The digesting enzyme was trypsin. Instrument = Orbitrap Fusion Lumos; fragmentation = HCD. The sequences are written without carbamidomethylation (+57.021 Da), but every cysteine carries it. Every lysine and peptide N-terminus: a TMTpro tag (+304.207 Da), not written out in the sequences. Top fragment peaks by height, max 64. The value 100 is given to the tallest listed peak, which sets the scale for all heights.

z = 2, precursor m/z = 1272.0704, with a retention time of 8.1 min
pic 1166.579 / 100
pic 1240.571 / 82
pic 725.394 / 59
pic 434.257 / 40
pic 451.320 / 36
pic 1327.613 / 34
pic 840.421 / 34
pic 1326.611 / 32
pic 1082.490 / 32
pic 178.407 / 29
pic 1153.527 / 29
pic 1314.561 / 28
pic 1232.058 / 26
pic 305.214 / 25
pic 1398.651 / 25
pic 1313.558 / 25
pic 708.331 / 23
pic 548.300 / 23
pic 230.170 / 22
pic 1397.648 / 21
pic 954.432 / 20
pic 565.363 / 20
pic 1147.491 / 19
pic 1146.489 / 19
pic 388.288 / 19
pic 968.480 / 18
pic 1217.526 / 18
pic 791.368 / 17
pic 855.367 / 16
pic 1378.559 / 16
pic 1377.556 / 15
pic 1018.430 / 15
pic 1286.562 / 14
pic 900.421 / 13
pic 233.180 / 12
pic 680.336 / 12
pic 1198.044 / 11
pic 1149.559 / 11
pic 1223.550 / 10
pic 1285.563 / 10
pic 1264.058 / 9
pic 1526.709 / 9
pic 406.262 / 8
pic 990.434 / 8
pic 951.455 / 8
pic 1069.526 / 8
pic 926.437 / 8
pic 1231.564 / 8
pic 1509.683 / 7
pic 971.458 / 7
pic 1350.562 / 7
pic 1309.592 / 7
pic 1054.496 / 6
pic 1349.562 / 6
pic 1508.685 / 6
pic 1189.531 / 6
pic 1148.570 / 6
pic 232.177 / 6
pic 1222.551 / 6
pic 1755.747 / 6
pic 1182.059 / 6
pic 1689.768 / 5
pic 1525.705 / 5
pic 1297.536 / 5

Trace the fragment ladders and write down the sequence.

From precursor m/z 1272.0704 and charge 2+, the neutral mass comes to 2542.126 Da.

The y ions, taken from the C-terminus, build up from water plus a proton (19.018):
y1 451.320: +432.302 = K(+304.21)
y2 565.363: +114.043 = N
y3 725.394: +160.031 = C(+57.02)
y4 840.421: +115.027 = D
y5 968.480: +128.059 = Q
y6 1069.526: +101.046 = T
y7 1166.579: +97.053 = P
y8 1326.611: +160.032 = C(+57.02)
y9 1397.648: +71.037 = A
y10 1525.705: +128.057 = Q
From the final y ion to the full peptide (MH+): 1017.43 = a stretch of undetermined residues

Start at 1.007 (a proton) and follow the b series from the N-terminus:
b1 434.257: +433.250 = E with the terminal +304.21
b2 548.300: +114.043 = N
b3 708.331: +160.031 = C(+57.02)
b4 855.367: +147.036 = M(+15.99)
b5 1018.430: +163.063 = Y
b6 1146.489: +128.059 = Q
b7 1217.526: +71.037 = A
b8 1377.556: +160.030 = C(+57.02)

For the matched peptide, ENCM(ox)YQACPTQDCNK, the calculated mass is 2542.121 Da.

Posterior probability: 0.99
Explained peaks: y1 451.32, y2 565.36, y3 725.39, y4 840.42, y5 968.48, y6 1069.53, y7 1166.58, y8 1326.61, y9 1397.65, y10 1525.71, b1 434.26, b2 548.30, b3 708.33, b4 855.37, b5 1018.43, b6 1146.49, b7 1217.53, b8 1377.56, y5-NH3 951.46, y7-H2O 1148.57, y7-NH3 1149.56, y8-NH3 1309.59, y10-NH3 1508.69, b4-CH4SO 791.37, b5-CH4SO 954.43, b6-CH4SO 1082.49, b7-CH4SO 1153.53, b8-CH4SO 1313.56, a1 406.26, a3 680.34, a5 990.43, a7 1189.53, a8 1349.56, whole tag 305.21, b6 isotope 1147.49, b8-CH4SO isotope 1314.56, y8 isotope 1327.61, a8 isotope 1350.56, b8 isotope 1378.56, y9 isotope 1398.65, y10-NH3 isotope 1509.68, y10 isotope 1526.71